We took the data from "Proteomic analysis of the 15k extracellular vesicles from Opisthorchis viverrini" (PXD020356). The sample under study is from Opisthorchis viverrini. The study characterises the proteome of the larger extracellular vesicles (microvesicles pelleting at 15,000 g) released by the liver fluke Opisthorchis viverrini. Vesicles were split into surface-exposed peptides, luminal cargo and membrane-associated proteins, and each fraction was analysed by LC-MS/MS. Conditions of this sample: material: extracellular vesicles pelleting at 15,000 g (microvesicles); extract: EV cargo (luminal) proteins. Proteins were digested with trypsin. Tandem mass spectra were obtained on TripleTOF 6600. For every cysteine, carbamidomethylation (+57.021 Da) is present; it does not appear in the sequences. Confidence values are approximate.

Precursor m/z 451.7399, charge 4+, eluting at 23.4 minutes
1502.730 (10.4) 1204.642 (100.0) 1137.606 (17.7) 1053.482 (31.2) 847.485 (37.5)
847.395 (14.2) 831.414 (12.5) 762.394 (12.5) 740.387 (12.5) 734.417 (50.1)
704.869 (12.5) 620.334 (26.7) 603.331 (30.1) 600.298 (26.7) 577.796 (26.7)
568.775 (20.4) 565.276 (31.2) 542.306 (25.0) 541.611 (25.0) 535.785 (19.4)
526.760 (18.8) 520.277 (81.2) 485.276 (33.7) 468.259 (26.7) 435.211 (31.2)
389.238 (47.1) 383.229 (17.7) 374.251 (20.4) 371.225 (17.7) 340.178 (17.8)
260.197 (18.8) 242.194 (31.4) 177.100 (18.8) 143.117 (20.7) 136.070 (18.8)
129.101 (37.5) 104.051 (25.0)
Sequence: KIDQDGDGKITLMELK
Conf.: fairly confident
PTMs: none
Elemental formula: C77H134N20O27S
Precursor error: -7.9 ppm
Protein's organism: Opisthorchis viverrini
What each peak is: y2 260.197, y3 389.238, y4 520.277, y6 734.417, y7 847.485, y11 1204.642, b4 485.276, b5 600.298, b10(2+) 535.785, y1-18 129.101, y3-18 371.225, b11-17(2+) 577.796, imm. M 104.051